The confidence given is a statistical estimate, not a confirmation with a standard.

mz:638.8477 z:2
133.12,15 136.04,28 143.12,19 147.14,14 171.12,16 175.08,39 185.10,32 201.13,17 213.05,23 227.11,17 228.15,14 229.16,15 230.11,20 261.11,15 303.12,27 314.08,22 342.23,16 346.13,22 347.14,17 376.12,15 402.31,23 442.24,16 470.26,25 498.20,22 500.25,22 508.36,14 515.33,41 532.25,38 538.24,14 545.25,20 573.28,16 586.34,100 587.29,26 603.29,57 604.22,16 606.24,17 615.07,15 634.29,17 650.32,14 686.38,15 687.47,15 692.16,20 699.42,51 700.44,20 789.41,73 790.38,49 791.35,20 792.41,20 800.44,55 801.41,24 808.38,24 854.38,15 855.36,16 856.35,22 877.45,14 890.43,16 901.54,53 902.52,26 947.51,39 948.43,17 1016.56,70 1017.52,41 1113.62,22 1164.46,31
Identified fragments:
175.08	y1
229.16	y2-NH3
261.11	b2
303.12	y3
376.12	b3
402.31	y4
515.33	y5
586.34	y6
587.29	y6 13C
699.42	y7
700.44	y7 13C
800.44	y8
801.41	y8 13C
901.54	y9
902.52	y9 13C
1016.56	y10
1017.52	y10 13C
1113.62	y11
Proposed peptide: YPDTTLALVGAR
How sure: very strong
Could also be: none
Theoretical neutral mass: 1275.6823 Da
Matched intensity: 39%
Cleavages seen: 10 of 11
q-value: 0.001
From protein: Glycosyl transferase, group 1 (Tery_0146, Q11A33)
Position in protein: 260-271
Protein's organism: Trichodesmium erythraeum
Measured neutral mass: 1275.681 Da

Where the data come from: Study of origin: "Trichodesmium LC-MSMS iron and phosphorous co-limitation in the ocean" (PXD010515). The sample analysed here came from Trichodesmium erythraeum IMS101. The sample: strain: IMS101. The proteins had been digested by trypsin. Instrument | Orbitrap Fusion. Expect fragment mass errors of up to 0.5 m/z.